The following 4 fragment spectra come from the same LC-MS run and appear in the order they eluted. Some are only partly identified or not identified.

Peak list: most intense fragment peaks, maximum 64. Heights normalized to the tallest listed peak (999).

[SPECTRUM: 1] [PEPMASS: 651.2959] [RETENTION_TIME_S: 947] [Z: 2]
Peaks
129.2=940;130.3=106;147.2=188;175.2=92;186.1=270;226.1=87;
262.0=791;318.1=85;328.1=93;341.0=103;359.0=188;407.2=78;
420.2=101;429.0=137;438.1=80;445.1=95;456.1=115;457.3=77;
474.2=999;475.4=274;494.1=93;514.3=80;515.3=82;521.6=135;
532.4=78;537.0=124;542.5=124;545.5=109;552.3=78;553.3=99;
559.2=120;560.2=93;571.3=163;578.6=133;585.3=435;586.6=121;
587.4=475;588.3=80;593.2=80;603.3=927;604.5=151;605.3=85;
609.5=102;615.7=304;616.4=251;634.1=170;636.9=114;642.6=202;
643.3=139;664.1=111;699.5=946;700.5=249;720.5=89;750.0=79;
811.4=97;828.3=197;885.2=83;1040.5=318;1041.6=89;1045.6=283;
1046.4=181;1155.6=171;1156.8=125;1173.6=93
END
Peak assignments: none made
Best hit: unidentified

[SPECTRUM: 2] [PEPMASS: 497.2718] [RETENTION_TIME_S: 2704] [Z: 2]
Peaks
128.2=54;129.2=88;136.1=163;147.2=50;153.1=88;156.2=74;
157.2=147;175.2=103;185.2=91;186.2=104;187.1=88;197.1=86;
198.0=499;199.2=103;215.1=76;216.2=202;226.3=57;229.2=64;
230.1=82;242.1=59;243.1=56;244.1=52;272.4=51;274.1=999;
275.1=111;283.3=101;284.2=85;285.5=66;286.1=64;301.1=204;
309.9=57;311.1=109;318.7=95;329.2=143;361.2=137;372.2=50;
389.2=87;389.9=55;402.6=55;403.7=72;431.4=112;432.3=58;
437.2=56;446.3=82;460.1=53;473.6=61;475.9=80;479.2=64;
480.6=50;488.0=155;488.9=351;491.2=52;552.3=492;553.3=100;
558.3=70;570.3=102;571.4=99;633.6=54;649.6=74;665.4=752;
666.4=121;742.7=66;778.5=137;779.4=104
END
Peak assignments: 175.2 y1+ +R, 274.1 y2+ +V, 389.2 y3+ +D, 552.3 y4+ +Y, 665.4 y5+ +L, 778.5 y6+ +I, 389.9 y6++, 216.2 b3+ +GSA, 329.2 b4+ +I, 157.2 y1-H2O+, 372.2 y3-NH3+, 198.0 b3-H2O+, 311.1 b4-H2O+, 136.1 imm. Y, 553.3 y4+ iso1, 666.4 y5+ iso1
Best hit: GSAILYDVR (prob. 0.99)

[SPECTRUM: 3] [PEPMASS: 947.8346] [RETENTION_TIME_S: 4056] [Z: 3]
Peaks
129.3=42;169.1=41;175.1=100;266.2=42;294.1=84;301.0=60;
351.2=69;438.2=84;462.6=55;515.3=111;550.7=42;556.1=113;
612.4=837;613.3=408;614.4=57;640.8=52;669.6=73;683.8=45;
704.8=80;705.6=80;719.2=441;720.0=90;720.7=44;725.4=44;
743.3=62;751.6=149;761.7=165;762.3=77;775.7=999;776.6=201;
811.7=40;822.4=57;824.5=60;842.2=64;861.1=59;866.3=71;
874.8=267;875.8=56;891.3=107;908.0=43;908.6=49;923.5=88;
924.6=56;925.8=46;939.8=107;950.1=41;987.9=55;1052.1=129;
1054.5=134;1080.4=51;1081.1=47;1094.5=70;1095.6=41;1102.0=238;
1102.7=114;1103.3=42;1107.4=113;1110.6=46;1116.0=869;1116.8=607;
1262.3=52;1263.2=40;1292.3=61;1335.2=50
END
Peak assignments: 175.1 y2+ +GV, 1094.5 y12+, 1110.6 b11+, 556.1 b11++, 640.8 b13++ +GL, 719.2 b15++ +GV, 775.7 b16++ +I, 874.8 b18++ +PT, 1080.4 b22++, 1262.3 b26++, 1095.6 y12+ iso1
Best hit: RLGATRPGDADGLGVIPTPEQGVPPAGSGV (prob. 0.90)

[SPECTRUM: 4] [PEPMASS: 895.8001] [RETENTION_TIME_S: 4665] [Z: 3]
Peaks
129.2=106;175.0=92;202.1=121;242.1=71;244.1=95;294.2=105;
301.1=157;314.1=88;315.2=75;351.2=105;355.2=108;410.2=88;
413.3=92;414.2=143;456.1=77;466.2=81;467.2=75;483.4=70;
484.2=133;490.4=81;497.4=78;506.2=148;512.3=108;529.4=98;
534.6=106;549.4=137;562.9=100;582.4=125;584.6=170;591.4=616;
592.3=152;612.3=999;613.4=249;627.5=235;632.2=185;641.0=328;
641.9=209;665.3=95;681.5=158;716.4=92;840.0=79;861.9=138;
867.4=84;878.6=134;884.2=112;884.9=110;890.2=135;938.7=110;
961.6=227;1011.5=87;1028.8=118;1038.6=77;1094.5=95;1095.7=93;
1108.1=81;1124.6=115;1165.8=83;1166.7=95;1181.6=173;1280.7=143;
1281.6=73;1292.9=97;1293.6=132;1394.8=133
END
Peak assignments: 175.0 y2+ +GV, 1094.5 y12+, 1292.9 y14+ +PT, 242.1 b3+ +LGA, 1011.5 b11+, 506.2 b11++, 1124.6 b12+ +L, 562.9 b12++, 1181.6 b13+ +G, 591.4 b13++, 1280.7 b14+ +V, 641.0 b14++, 301.1 y4-H2O+, 665.3 y8-H2O+, 497.4 b11-H2O++, 890.2 precursor-H2O+++, 1281.6 b14+ iso1
Best hit: LGATRPGDADGLGVIPTPEQGVPPAGSGV (prob. 0.90)

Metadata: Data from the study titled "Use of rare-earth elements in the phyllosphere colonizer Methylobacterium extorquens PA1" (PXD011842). The sample originates from Methylorubrum extorquens PA1. Sample details: strain: PA1; material: bacterial cells; setting: in planta (Arabidopsis thaliana phyllosphere). Digestion of the proteins employed trypsin. Instrument = Orbitrap Fusion; fragmentation = HCD. Fragments were measured at unit resolution, so match them within 0.5 m/z.